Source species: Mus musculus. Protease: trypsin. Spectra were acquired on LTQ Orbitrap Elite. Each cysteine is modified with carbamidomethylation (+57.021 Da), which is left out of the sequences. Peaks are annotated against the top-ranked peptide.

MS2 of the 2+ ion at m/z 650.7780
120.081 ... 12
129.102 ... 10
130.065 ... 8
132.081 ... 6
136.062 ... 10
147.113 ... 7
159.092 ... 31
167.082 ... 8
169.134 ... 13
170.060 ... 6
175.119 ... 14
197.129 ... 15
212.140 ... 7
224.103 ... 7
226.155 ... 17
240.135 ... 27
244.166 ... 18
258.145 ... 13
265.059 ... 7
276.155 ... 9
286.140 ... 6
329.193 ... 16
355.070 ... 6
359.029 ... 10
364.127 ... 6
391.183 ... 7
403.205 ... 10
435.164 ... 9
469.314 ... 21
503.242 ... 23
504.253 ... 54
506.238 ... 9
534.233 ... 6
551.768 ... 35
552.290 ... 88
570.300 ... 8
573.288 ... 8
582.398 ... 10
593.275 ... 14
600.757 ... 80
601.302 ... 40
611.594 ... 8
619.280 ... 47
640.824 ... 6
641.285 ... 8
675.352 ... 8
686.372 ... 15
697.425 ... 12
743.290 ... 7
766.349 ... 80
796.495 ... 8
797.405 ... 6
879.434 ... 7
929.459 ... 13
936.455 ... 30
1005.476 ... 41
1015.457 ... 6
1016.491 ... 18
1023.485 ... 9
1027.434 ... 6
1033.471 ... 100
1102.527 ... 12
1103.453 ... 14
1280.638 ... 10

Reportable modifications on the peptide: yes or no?
Yes, it has phosphorylation on S6.

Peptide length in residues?
Residues: 10.

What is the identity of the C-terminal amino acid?
Lysine, written K.

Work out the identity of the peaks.
y1 = 147.113, y2 = 276.155, y3 = 391.183, y8 = 1027.434, y1-H2O = 129.102, y2-H2O = 258.145, y5-H3PO4 = 573.288, y6-H3PO4 = 686.372, y6-H2O = 766.349, y8-H3PO4 = 929.459, y9-H3PO4 = 1016.491, W immonium = 159.092

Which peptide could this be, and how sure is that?
WSDQLS(+79.97)LDEK - 0.99

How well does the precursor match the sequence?
Theory gives m/z 650.7765; the error is then +2.3 ppm.

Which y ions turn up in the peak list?
y1, y2, y3 and y8.

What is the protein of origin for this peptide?
WD repeat and FYVE domain-containing protein 3 (Wdfy3, Q6VNB8), residues 3316 to 3325.